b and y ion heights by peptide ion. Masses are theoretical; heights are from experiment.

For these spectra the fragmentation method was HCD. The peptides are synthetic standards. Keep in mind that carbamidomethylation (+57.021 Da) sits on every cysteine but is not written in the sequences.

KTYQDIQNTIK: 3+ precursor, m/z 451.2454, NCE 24
147.113 100 y1
230.150 30 b2
260.197 40 y2
261.140 40 b4²⁺
302.177 40 y5²⁺
318.653 100 b5²⁺
358.719 50 y6²⁺
361.245 50 y3
375.195 30 b6²⁺
393.213 70 b3
439.224 50 b7²⁺
475.287 330 y4
521.272 80 b4
546.770 20 b9²⁺
603.346 899 y5
636.299 999 b5
716.430 80 y6
749.383 130 b6
831.457 80 y7
877.441 20 b7
1092.532 10 b9

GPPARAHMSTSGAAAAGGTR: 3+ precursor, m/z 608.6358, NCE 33
155.081 220 b2
175.119 120 y1
344.188 220 b7²⁺
390.210 120 y4
409.709 210 y10²⁺
453.224 150 b9²⁺
461.247 210 y5
503.748 110 y12²⁺
532.284 290 y6
547.264 40 b11²⁺
575.775 130 b12²⁺
603.321 350 y7
611.293 160 b13²⁺
646.812 90 b14²⁺
674.358 180 y8
682.330 50 b15²⁺
687.369 240 b7
731.379 350 y9
818.411 460 y10
835.413 999 y18²⁺
919.459 200 y11
1006.491 250 y12

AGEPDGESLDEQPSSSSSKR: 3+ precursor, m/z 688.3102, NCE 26
129.066 125 b2
175.119 12 y1
258.108 175 b3
418.217 187 y8²⁺
470.188 12 b5
477.278 12 y4
482.246 12 y9²⁺
546.768 25 y10²⁺
604.281 62 y11²⁺
651.342 25 y6
656.252 25 b7
660.823 37 y12²⁺
704.339 200 y13²⁺
738.374 25 y7
768.860 25 y14²⁺
797.371 162 y15²⁺
835.427 225 y8
854.885 112 y16²⁺
856.368 25 b9
903.411 999 y17²⁺
963.485 12 y9
967.932 12 y18²⁺
971.395 50 b10
996.443 25 y19²⁺
1092.528 12 y10
1228.496 12 b12

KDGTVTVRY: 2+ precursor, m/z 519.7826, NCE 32
182.081 40 y1
244.129 80 b2
301.151 20 b3
338.182 40 y2
402.198 20 b4
429.246 90 b8²⁺
437.251 40 y3
501.267 10 b5
538.298 200 y4
602.314 10 b6
637.367 180 y5
738.414 80 y6
795.436 659 y7
910.463 999 y8

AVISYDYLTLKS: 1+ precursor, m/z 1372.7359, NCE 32
171.113 240 b2
234.145 250 y2
284.197 330 b3
371.229 420 b4
561.361 220 y5
649.319 999 b6
724.424 579 y6
812.383 899 b7
1026.514 280 b9

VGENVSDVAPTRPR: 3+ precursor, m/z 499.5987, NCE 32
157.097 130 b2
175.119 40 y1
272.172 60 y2
286.140 40 b3
313.690 80 y5²⁺
349.209 80 y6²⁺
398.743 370 y7²⁺
400.183 80 b4
456.257 120 y8²⁺
499.251 70 b5
499.773 839 y9²⁺
549.307 260 y10²⁺
606.328 430 y11²⁺
626.373 100 y5
661.839 40 b13²⁺
670.849 210 y12²⁺
697.410 50 y6
699.360 999 y13²⁺
796.479 30 y7
911.506 10 y8
998.538 40 y9

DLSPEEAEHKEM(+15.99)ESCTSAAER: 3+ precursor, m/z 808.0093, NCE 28
175.119 125 y1
229.118 607 b2
316.150 268 b3
446.236 54 y4
533.268 89 y5
579.232 36 y10²⁺
634.315 107 y6
671.288 36 b6
706.804 18 b12²⁺
707.800 143 y12²⁺
771.325 18 b13²⁺
776.330 196 y13²⁺
794.346 125 y7
840.851 71 y14²⁺
876.370 214 y15²⁺
881.378 143 y8
940.891 214 y16²⁺
1005.412 125 y17²⁺
1010.421 89 y9
1053.939 999 y18²⁺
1097.455 446 y19²⁺
1157.456 18 y10
1286.499 36 y11

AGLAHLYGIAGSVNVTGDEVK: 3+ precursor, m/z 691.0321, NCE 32
129.066 30 b2
147.113 90 y1
242.150 40 b3
246.181 150 y2
313.187 30 b4
375.224 90 y3
448.753 80 b9²⁺
450.246 110 b5
484.272 40 b10²⁺
490.251 60 y4
512.782 40 b11²⁺
547.272 450 y5
556.298 40 b12²⁺
563.330 250 b6
648.320 999 y6
662.854 10 b14²⁺
673.352 10 y14²⁺
712.388 80 b15²⁺
726.393 180 b7
747.388 380 y7
783.415 539 b8
861.431 929 y8
896.499 619 b9
913.458 10 b19²⁺
960.500 140 y9
967.536 250 b10
1024.557 160 b11
1047.532 80 y10
1104.553 160 y11
1111.589 180 b12
1175.590 70 y12
1210.658 20 b13

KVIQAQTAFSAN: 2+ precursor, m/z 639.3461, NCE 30
133.061 999 y1
204.098 430 y2
228.171 40 b2
291.130 230 y3
334.708 30 b6²⁺
341.255 90 b3
385.232 90 b7²⁺
420.751 90 b8²⁺
438.198 130 y4
469.313 70 b4
494.285 30 b9²⁺
537.801 100 b10²⁺
540.350 70 b5
668.409 120 b6
769.457 180 b7
840.494 569 b8
987.562 300 b9
1074.594 190 b10
1145.631 150 b11

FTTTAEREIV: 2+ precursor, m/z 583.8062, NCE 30
118.086 150 y1
231.170 80 y2
249.123 410 b2
468.725 70 b8²⁺
516.314 70 y4
645.357 210 y5
716.394 450 y6
817.441 490 y7
918.489 999 y8
936.442 230 b8
1019.537 180 y9
1049.526 70 b9

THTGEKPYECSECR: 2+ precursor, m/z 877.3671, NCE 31
175.119 40 y1
239.114 529 b2
335.150 140 y2
340.162 190 b3
397.183 40 b4
464.192 20 y3
526.226 200 b5
551.224 20 y4
614.758 40 y9²⁺
654.321 190 b6
707.790 20 y11²⁺
711.255 100 y5
751.373 10 b7
758.314 420 y12²⁺
826.843 140 y13²⁺
840.297 50 y6
914.437 20 b8
1003.361 40 y7
1043.479 20 b9
1100.414 999 y8
1228.509 190 y9
1357.551 60 y10
1414.573 240 y11
1515.620 250 y12

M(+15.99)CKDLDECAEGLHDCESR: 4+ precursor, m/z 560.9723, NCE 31
175.119 70 y1
262.151 280 y2
276.101 30 b4²⁺
308.073 50 b2
390.157 150 b6²⁺
402.159 380 y6²⁺
436.168 10 b3
445.180 110 y11³⁺
454.678 80 b7²⁺
458.701 60 y7²⁺
487.211 480 y8²⁺
534.693 20 b8²⁺
551.224 240 y4
551.733 500 y9²⁺
587.251 999 y10²⁺
645.272 40 y16³⁺
664.279 120 b5
666.251 400 y5
667.267 679 y11²⁺
698.616 40 y17³⁺
731.788 140 y12²⁺
779.306 210 b6
789.301 70 y13²⁺
803.310 360 y6
845.843 10 y14²⁺
903.357 20 y15²⁺
908.349 100 b7
916.394 40 y7
973.416 130 y8
1102.458 50 y9
1173.495 20 y10